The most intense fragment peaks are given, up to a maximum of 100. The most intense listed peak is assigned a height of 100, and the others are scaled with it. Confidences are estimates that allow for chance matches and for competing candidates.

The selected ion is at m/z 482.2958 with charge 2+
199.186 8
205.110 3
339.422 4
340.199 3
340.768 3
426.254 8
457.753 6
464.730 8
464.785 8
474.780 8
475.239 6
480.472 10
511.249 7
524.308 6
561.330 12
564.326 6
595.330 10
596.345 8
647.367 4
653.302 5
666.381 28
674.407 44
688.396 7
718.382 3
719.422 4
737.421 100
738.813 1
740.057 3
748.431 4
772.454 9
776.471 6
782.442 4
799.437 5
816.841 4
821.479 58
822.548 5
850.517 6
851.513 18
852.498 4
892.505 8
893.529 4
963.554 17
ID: ILAAAK[+86.0368]YK (prob. 50%) / ILAAAKYK[+86.0368] (prob. 40%)
Measured neutral mass: 962.577 Da
Fragment matches (top candidate): {"y3": 524.308, "y5": 666.381, "y6": 737.421, "y7": 850.517}

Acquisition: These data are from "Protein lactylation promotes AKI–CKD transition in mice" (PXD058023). The sample was prepared from Mus musculus. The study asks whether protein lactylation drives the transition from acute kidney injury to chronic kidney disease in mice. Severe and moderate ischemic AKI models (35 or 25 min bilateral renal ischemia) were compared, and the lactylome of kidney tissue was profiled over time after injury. Proteins were cut into peptides with trypsin. The instrument used was timsTOF Pro. Charge deconvolution was applied to those fragments whose charge was readable.